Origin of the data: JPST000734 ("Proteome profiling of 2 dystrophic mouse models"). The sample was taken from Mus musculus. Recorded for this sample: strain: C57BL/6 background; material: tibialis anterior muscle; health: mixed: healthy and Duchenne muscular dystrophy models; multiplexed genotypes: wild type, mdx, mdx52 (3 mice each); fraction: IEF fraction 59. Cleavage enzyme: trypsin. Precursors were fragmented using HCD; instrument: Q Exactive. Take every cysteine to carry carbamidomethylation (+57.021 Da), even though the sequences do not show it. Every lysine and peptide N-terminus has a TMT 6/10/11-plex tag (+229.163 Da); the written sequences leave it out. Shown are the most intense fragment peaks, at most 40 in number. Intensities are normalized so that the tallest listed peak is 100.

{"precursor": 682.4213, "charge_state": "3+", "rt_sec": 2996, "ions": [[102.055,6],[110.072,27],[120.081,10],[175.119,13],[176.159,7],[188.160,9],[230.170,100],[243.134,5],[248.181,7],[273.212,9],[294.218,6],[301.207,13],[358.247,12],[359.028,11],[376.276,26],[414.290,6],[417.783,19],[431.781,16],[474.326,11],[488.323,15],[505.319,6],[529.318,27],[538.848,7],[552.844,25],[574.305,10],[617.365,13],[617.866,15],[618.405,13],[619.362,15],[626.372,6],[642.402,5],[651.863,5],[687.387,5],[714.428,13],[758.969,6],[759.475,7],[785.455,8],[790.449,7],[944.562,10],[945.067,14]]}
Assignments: 376.276 y1 +K, 505.319 y2 +E, 618.405 y3 +I, 790.449 y5 +GD, 758.969 y9(2+), 301.207 b1 +A, 414.290 b2 +L, 529.318 b3 +D, 642.402 b4 +L, 785.455 b5 +E[Methyl], 714.428 b9(2+), 273.212 a1, 102.055 Imm-E, 230.170 tag ion, 759.475 y9(2+) 13C
Potential peptides:
1. ALDLE[Methyl]LKGDIEK	90%
Chemical formula: C84[13C]12H164N17[15N]3O27; Calculated monoisotopic mass: 2044.2388 Da; Error: +1.6 ppm; Share of listed intensity explained: 46%; Bond coverage: 9 of 11; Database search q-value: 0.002; Source protein: Annexin A1 (Anxa1, P10107); Taxon: Mus musculus; Observed mass: 2044.242 Da